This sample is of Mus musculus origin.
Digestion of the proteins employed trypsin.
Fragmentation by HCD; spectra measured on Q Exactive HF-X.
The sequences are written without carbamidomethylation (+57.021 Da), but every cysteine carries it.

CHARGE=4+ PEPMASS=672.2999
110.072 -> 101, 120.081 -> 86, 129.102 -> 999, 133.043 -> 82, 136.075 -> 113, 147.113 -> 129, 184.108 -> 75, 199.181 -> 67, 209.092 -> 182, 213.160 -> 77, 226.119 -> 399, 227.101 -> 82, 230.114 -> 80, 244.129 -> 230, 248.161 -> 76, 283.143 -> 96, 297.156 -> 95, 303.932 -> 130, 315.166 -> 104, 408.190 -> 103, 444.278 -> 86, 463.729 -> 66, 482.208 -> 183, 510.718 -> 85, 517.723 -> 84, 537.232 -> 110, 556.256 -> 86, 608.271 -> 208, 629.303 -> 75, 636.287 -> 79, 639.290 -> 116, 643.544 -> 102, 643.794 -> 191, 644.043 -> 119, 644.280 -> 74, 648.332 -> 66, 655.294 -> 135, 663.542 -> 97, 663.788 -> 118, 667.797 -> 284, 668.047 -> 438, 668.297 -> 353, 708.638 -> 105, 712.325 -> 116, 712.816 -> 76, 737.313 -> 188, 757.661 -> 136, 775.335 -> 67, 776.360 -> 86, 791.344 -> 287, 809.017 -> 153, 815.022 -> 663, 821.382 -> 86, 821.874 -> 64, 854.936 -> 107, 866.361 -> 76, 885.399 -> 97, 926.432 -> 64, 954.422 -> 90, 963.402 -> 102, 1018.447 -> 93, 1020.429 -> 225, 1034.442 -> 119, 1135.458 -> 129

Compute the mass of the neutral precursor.
Subtract 1.00728 from the m/z and multiply the result by 4: 2685.170 Da.

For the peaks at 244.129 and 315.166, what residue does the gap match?
A residue mass of 71.037, that of alanine (A), matches the observed gap of 71.037.

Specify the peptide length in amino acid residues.
The peptide is 23 residues long.

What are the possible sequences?
DKATFGCHETYKLDGPEEAECTK
Estimated confidence: 0.99
Next best: -

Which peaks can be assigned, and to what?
{"Imm-H": 110.072, "Imm-F": 120.081, "y1-H2O": 129.102, "Imm-C(cam)": 133.043, "Imm-Y": 136.075, "y1": 147.113, "b2-H2O": 226.119, "b2-NH3": 227.101, "b2": 244.129, "y2": 248.161, "b3-H2O": 297.156, "b3": 315.166, "y3": 408.190, "y8++": 482.208, "y9++": 510.718, "y4": 537.232, "b14+++": 556.256, "y5": 608.271, "y16+++": 636.287, "y22++++": 643.544, "y22++++ M+1": 643.794, "y22++++ M+2": 644.043, "parent-H2O++++": 667.797, "parent-NH3++++": 668.047, "parent-NH3++++ M+1": 668.297, "y18+++": 708.638, "y6": 737.313, "y19+++": 757.661, "b13++": 776.360, "y20+++": 791.344, "y21+++": 815.022, "y7": 866.361, "y15++": 885.399, "y8": 963.402, "y9": 1020.429, "y10": 1135.458}